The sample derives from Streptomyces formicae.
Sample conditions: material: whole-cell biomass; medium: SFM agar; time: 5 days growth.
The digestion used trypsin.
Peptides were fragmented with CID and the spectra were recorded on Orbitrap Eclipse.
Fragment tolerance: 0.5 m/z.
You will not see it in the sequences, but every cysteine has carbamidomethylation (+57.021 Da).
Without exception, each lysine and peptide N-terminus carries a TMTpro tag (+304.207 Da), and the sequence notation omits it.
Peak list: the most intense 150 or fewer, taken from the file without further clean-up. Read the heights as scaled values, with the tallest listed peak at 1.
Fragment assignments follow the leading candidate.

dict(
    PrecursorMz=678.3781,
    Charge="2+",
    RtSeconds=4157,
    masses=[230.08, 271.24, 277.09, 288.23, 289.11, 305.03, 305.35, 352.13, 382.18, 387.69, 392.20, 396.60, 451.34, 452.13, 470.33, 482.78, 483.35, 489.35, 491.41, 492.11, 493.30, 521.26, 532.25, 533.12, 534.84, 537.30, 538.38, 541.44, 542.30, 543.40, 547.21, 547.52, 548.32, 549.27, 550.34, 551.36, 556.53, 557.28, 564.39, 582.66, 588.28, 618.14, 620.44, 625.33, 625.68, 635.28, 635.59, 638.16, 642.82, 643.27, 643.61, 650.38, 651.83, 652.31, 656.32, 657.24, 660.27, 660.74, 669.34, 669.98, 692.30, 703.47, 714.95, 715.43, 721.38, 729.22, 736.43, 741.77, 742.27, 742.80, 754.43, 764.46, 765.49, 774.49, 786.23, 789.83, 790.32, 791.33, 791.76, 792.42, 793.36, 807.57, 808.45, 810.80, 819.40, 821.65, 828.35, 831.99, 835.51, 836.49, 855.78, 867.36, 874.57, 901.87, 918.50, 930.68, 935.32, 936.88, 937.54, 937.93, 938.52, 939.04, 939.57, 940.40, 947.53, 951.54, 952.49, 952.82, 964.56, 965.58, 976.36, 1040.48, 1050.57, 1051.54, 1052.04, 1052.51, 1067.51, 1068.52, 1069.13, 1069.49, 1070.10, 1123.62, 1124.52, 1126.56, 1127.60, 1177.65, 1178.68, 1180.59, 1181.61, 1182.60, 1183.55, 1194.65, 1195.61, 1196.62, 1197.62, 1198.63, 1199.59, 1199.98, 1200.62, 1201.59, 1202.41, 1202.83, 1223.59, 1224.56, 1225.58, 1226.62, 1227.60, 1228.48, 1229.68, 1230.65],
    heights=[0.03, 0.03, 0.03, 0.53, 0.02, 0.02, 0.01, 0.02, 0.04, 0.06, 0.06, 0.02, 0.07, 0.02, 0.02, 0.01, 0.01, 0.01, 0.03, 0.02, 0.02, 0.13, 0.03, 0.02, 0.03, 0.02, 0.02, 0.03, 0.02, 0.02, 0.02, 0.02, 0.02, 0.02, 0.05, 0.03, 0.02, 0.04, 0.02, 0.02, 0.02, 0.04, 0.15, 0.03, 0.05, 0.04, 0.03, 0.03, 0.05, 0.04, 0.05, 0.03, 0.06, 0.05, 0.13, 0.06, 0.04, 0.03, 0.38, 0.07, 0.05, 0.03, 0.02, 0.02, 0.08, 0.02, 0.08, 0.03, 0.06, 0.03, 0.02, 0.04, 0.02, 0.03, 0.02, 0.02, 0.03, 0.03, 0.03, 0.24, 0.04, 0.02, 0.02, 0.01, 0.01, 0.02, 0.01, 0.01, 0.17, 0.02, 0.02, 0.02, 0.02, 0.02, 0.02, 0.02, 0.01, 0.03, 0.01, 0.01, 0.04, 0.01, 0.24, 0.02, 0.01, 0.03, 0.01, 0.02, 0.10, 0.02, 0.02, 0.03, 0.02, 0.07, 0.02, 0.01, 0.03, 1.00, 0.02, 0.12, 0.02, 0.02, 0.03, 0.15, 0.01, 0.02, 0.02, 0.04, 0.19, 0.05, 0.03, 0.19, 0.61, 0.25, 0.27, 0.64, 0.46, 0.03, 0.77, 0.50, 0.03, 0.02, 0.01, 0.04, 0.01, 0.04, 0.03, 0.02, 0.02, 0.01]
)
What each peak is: 288.23 y2 +LR, 736.43 y6, 835.51 y7 +V, 964.56 y8 +E, 392.20 b1 +S, 521.26 b2 +E, 620.44 b3 +V, 721.38 b4 +T, 792.42 b5 +A, 939.57 b6 +F, 1068.52 b7 +E, 1181.61 b8 +L, 271.24 y2-17, 703.47 b4-18, 774.49 b5-18, 1050.57 b7-18, 669.34 p-18^2+, 793.36 b5 M+1, 836.49 y7 M+1, 940.40 b6 M+1, 965.58 y8 M+1, 1182.60 b8 M+1
Interpretation: SEVTAFELR
Confidence: 99%
Modifications: only the fixed ones
Monoisotopic mass: 1354.7417 Da
Precursor error: -0.1 ppm
Backbone bonds with an ion: 8 of 8
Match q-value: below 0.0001